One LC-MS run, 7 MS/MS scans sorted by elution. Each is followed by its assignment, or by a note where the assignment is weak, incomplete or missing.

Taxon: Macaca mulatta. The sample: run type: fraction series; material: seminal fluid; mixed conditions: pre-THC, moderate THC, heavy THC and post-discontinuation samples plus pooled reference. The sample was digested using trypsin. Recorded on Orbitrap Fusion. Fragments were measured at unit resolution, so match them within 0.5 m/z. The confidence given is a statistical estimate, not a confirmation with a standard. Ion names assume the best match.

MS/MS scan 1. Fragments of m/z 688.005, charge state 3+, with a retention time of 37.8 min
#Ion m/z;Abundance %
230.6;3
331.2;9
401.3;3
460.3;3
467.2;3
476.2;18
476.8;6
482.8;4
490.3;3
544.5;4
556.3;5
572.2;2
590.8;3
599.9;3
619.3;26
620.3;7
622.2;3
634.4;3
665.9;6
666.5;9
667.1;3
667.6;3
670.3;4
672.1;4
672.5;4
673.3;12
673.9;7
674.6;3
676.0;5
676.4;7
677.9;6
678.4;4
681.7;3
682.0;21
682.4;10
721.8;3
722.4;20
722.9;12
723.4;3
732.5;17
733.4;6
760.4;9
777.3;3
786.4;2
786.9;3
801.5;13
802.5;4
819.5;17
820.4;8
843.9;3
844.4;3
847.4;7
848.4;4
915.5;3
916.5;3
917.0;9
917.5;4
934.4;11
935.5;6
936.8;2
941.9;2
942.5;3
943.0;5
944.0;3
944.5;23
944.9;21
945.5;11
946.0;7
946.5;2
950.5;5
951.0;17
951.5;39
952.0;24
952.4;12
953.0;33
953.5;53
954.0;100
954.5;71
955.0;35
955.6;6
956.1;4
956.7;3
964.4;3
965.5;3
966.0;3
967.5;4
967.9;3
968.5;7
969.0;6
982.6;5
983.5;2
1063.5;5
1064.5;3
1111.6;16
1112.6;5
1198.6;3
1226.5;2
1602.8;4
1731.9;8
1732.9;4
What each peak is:
331.2: y2
460.3: y3
230.6: y3^2+
777.3: y6
951.5: y8
476.2: y8^2+
622.2: y10^2+
665.9: y11^2+
722.4: y12^2+
786.9: y13^2+
843.9: y14^2+
490.3: b2
619.3: b3
732.5: b4
819.5: b5
982.6: b6
1111.6: b7
556.3: b7^2+
1198.6: b8
599.9: b8^2+
1602.8: b12
1731.9: b13
944.5: b14^2+
673.3: y5-NH3
760.4: y6-NH3
847.4: y7-NH3
934.4: y8-NH3
1063.5: y9-NH3
1226.5: y10-NH3
801.5: b5-H2O
954.5: a6
682.0: p-H2O^3+
620.3: b3 isotope
733.4: b4 isotope
820.4: b5 isotope
848.4: y7-NH3 isotope
983.5: b6 isotope
1064.5: y9-NH3 isotope
1112.6: b7 isotope
1732.9: b13 isotope
Possible peptides:
#1 [TMTpro]-ANEISYQ[Deamidated]SSSTEERR (confidence 0.99)
Chemical formula: C78[13C]7H137N23[15N]2O34 | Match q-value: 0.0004 | Taxon: Macaca mulatta | Order not fixed by the main ion series: S10-E12

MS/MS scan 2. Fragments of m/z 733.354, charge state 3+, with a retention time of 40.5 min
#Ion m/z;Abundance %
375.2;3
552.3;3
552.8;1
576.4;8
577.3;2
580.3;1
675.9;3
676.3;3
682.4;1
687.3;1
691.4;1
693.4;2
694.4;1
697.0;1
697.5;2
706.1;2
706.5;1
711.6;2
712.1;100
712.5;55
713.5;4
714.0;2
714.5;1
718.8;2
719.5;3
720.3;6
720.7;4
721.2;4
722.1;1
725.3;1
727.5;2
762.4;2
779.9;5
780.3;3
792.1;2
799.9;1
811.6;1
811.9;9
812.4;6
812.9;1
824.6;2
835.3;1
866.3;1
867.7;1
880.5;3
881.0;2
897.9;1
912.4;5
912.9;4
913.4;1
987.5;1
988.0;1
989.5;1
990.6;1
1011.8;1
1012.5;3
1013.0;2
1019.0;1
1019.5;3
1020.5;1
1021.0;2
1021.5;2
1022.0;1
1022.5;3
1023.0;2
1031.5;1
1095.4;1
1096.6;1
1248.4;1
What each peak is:
375.2: y3
811.9: y14^2+
576.4: b3
762.4: b5
552.3: b8^2+
912.4: b14^2+
1012.5: b16^2+
720.3: y6-H2O
577.3: b3 isotope
Possible peptides:
#1 [TMTpro]-VGN[Deamidated]GEQGRPYPM[Oxidation]TDAER (confidence 0.65)
#2 something unlisted (confidence 0.35)

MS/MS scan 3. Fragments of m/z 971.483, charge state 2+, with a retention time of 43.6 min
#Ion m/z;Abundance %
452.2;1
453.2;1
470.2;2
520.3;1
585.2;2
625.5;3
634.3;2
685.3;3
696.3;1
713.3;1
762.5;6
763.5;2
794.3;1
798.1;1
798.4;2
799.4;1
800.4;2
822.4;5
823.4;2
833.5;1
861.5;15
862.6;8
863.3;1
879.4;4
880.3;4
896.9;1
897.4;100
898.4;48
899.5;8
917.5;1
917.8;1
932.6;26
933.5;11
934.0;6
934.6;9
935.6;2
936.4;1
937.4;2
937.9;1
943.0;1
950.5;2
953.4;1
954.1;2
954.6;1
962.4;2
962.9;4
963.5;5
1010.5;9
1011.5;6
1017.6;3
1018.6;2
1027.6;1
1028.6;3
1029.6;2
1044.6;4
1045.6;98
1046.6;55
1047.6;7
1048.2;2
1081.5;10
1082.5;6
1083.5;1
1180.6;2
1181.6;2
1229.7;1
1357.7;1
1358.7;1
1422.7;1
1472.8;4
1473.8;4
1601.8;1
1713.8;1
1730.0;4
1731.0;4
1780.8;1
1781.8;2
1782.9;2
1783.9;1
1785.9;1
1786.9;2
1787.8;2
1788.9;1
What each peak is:
800.4: y7
897.4: y8
1010.5: y9
1081.5: y10
1180.6: y11
634.3: b3
762.5: b4
861.5: b5
932.6: b6
1045.6: b7
1472.8: b11
1730.0: b13
934.0: b14^2+
879.4: y8-H2O
880.3: y8-NH3
1028.6: b7-NH3
763.5: b4 isotope
862.6: b5 isotope
898.4: y8 isotope
933.5: b6 isotope
1011.5: y9 isotope
1029.6: b7-NH3 isotope
1046.6: b7 isotope
1082.5: y10 isotope
1181.6: y11 isotope
1473.8: b11 isotope
1731.0: b13 isotope
Possible peptides:
#1 [TMTpro]-SQNQVAIPSQDQEHG (confidence 0.99)
Chemical formula: C74[13C]7H129N23[15N]2O30 | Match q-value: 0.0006 | Taxon: Macaca mulatta | Cleavage: one end was not made by the enzyme | Order not fixed by the main ion series: S1-N3, S9-D11, Q12-E13

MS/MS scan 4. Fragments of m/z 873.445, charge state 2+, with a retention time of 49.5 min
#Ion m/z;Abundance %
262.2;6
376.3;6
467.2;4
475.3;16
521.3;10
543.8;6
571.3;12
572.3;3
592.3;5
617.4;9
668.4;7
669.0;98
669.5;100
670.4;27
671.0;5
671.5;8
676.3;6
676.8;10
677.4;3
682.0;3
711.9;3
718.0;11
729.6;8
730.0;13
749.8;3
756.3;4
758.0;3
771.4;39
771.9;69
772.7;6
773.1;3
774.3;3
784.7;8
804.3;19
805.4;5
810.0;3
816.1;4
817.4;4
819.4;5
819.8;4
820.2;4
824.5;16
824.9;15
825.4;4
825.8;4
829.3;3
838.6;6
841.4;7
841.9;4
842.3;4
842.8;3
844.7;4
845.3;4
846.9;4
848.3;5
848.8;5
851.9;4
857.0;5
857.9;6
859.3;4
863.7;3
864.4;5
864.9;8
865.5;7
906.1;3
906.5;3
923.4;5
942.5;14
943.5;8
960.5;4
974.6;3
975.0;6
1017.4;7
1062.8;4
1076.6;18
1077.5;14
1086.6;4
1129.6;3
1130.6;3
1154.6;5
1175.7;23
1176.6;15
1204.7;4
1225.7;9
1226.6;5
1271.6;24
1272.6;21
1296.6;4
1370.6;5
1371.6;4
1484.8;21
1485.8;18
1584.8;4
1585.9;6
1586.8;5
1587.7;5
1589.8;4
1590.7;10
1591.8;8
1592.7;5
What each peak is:
262.2: y2
571.3: y5
670.4: y6
1271.6: y11
1370.6: y12
376.3: b1
475.3: b2
572.3: b3
1076.6: b7
1175.7: b8
1484.8: b11
676.8: y12-H2O^2+
1077.5: b7 isotope
1176.6: b8 isotope
1272.6: y11 isotope
1371.6: y12 isotope
1485.8: b11 isotope
Possible peptides:
#1 [TMTpro]-AVPTQC[Carbamidomethyl]DVPPN[Deamidated]SR (confidence 0.98)
Chemical formula: C67[13C]7H121N19[15N]2O25S | Taxon: Macaca mulatta | Order not fixed by the main ion series: T4-D7, P9-N11, S12-R13

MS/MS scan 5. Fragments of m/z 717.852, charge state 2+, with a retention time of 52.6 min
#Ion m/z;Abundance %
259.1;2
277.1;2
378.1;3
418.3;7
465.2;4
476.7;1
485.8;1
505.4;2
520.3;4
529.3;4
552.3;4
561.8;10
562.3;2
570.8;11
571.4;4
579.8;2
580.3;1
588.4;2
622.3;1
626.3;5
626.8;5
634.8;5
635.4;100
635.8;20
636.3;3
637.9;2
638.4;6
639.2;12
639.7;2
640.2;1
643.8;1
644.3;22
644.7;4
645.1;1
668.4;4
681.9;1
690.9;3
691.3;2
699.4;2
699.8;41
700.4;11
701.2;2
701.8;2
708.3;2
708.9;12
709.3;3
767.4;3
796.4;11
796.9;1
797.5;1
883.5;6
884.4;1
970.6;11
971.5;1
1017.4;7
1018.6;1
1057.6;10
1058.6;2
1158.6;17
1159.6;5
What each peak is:
277.1: y2
378.1: y3
465.2: y4
552.3: y5
639.2: y6
767.4: y7
1017.4: y9
418.3: b1
668.4: b3
796.4: b4
883.5: b5
970.6: b6
1057.6: b7
1158.6: b8
708.9: p-H2O^2+
884.4: b5 isotope
971.5: b6 isotope
1058.6: b7 isotope
1159.6: b8 isotope
Possible peptides:
#1 [TMTpro]-ISYQSSSTEE (confidence 0.99)
Chemical formula: C54[13C]7H96N12[15N]2O25 | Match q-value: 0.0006 | Cleavage: one end was not made by the enzyme | Order not fixed by the main ion series: S2-Y3

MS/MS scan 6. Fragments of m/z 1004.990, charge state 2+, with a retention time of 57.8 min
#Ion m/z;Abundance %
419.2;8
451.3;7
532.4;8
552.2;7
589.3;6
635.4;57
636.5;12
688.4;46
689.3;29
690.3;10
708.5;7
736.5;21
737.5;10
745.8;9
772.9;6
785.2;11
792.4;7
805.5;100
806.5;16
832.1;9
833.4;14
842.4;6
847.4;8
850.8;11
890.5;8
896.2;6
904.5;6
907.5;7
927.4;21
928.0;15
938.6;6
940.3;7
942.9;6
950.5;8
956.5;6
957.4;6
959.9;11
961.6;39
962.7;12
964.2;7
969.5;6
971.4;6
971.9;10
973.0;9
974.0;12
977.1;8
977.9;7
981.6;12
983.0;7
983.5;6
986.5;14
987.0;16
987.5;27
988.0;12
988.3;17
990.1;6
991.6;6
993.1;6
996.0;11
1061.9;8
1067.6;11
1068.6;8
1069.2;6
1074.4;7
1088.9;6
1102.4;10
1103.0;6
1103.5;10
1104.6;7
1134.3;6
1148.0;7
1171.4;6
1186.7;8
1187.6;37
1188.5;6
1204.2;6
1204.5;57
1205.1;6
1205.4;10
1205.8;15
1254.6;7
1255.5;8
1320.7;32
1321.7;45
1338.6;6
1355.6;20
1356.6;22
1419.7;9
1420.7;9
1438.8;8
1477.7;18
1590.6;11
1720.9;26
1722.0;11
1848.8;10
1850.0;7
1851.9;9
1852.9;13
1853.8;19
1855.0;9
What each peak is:
688.4: y6
1204.5: y10
1477.7: y13
1590.6: y14
419.2: b1
805.5: b5
1321.7: b9
1720.9: b13
1187.6: y10-NH3
1420.7: b10 or y12
996.0: p-H2O^2+
806.5: b5 isotope
1188.5: y10-NH3 isotope
1722.0: b13 isotope
Possible peptides:
#1 [TMTpro]-NLGTN[Deamidated]QC[Carbamidomethyl]LDVGENNR (confidence 0.65)
#2 [TMTpro]-NLGTNQC[Carbamidomethyl]LDVGEN[Deamidated]NR (confidence 0.25)
The doubt is over which residue is modified.

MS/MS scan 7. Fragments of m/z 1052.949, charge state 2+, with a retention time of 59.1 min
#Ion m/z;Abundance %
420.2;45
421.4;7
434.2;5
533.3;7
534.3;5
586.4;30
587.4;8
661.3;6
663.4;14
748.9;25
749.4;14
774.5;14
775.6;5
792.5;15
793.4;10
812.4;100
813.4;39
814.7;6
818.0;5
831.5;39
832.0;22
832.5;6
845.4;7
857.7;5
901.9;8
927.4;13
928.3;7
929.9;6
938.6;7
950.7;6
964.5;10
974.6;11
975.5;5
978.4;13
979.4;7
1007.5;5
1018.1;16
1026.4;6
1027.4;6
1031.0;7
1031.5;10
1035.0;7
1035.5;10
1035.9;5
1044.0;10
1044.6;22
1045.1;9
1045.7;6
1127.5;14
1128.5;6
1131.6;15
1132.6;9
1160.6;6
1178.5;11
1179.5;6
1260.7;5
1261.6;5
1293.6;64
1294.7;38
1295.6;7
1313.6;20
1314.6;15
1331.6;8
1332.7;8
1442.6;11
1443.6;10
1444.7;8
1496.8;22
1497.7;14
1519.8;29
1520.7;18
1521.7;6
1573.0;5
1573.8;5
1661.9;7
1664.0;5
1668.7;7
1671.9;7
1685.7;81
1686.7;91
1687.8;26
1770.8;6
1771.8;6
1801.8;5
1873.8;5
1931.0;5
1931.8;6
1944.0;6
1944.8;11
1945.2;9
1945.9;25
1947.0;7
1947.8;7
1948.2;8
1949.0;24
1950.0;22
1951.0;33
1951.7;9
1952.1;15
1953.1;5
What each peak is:
812.4: y6
927.4: y7
1026.4: y8
1127.5: y9
1313.6: y10
1442.6: y11
1685.7: y13
420.2: b1
534.3: b2
663.4: b3
792.5: b4
978.4: b5
1178.5: b7
1293.6: b8
1770.8: b12
1668.7: y13-NH3
774.5: b4-H2O
1160.6: b7-H2O
1044.0: p-H2O^2+
421.4: b1 isotope
775.6: b4-H2O isotope
793.4: b4 isotope
813.4: y6 isotope
928.3: y7 isotope
979.4: b5 isotope
1128.5: y9 isotope
1179.5: b7 isotope
1294.7: b8 isotope
1314.6: y10 isotope
1443.6: y11 isotope
1686.7: y13 isotope
1771.8: b12 isotope
Possible peptides:
#1 [TMTpro]-N[Deamidated]NEEWTVDSC[Carbamidomethyl]TEC[Carbamidomethyl]R (confidence 0.98)
Chemical formula: C78[13C]7H130N22[15N]2O34S2 | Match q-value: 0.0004 | Order not fixed by the main ion series: S9-E12, C13-R14